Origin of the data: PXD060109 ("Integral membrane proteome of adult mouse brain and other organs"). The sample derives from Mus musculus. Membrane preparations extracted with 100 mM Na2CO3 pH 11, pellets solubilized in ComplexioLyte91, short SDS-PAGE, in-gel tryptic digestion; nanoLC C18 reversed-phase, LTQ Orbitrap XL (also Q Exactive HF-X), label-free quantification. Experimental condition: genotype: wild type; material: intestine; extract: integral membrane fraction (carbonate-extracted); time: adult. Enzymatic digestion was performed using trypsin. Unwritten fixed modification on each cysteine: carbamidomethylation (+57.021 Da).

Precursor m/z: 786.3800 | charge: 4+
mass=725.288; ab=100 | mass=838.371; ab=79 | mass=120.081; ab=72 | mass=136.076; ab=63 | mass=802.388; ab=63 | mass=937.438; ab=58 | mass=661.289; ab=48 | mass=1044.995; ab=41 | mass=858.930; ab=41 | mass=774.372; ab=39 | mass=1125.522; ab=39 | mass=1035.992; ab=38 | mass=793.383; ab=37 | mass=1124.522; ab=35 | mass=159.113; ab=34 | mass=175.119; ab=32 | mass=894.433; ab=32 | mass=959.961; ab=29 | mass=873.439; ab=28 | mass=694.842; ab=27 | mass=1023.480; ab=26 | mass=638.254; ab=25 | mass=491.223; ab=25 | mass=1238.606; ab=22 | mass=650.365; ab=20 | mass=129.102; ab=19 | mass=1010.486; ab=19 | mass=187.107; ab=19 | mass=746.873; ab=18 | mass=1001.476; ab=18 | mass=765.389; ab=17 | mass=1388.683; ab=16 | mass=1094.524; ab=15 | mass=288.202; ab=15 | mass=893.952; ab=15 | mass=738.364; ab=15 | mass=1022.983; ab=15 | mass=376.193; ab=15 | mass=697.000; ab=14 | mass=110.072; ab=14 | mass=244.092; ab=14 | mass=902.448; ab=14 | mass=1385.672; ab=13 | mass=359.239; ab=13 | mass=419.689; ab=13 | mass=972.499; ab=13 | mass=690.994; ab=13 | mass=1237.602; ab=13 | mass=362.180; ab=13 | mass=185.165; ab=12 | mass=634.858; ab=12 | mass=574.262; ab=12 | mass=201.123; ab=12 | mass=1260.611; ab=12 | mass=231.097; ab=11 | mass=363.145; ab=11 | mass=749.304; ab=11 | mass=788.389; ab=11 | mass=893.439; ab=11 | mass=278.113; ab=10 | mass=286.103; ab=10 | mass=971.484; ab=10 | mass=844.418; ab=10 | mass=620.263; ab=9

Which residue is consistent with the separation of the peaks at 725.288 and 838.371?
Between the peaks lies a gap of 113.083, matching leucine or isoleucine (L/I), for which the residue mass is 113.084.

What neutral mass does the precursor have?
3141.491 Da [(m/z − 1.00728) × 4].

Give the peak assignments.
725.288 = y(6), 838.371 = y(7), 802.388 = b(13)++, 937.438 = y(8), 661.289 = y(6)-CH4SO, 1044.995 = b(18)-H2O++, 858.930 = b(14)++, 774.372 = y(7)-CH4SO, 793.383 = b(13)-H2O++, 175.119 = y(1), 959.961 = b(16)++, 873.439 = y(8)-CH4SO, 694.842 = b(11)++, 638.254 = y(5), 491.223 = b(4), 1010.486 = b(17)++, 1001.476 = b(8)-NH3, 1388.683 = b(11), 1094.524 = b(19)-H2O++, 738.364 = b(12)++, 376.193 = y(3), 110.072 = Imm-H, 902.448 = b(15)++, 419.689 = y(7)++, 362.180 = b(3), 201.123 = internal IS, 1260.611 = b(10), 363.145 = y(6)++, 749.304 = b(6), 893.439 = b(15)-H2O++, 620.263 = b(5)

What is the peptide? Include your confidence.
- (pyro)-QIHEEEIRELQSQISDTSVVLSM(ox)DNSR | 99%
Likely also present: SVNESLNNLFITEEDYQALR, 3+, precursor 785.72. Ions: 187.107 = b(2), 288.202 = y(2), 359.239 = y(3), 650.365 = y(5), 765.389 = y(6), 894.433 = y(7), 971.484 = b(9), 1124.522 = y(9), 1237.602 = y(10)